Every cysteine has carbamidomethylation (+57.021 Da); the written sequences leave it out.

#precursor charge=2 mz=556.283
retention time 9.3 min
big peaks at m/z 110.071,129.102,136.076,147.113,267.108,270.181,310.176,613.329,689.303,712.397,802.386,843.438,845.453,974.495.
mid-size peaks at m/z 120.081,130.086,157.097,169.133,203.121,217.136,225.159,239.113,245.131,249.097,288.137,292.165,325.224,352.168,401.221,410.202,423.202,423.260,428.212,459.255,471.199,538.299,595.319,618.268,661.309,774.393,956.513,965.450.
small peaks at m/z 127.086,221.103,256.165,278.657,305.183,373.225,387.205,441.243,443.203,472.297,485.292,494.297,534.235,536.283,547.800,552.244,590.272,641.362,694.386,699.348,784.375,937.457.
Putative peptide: HEGFFALYK
Match confidence: 0.99
Mods: none
Molecular formula: C55H74N12O13
Matched intensity: 52%
Cleavages seen: 7 of 8
Stretches of unproven order: G3-F4
Ions assigned:
147.113,y(1)
310.176,y(2)
423.260,y(3)
494.297,y(4)
641.362,y(5)
845.453,y(7)
974.495,y(8)
267.108,b(2)
471.199,b(4)
618.268,b(5)
689.303,b(6)
802.386,b(7)
965.450,b(8)
129.102,y(1)-H2O
130.086,y(1)-NH3
292.165,y(2)-H2O
249.097,b(2)-H2O
784.375,b(7)-H2O
239.113,a(2)
443.203,a(4)
590.272,a(5)
661.309,a(6)
774.393,a(7)
937.457,a(8)
423.202,internal GFFA
110.071,Imm-H
120.081,Imm-F
136.076,Imm-Y

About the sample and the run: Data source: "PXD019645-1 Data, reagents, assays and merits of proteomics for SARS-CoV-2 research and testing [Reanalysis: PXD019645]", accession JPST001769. Digested with trypsin. These spectra were measured on Orbitrap Fusion Lumos.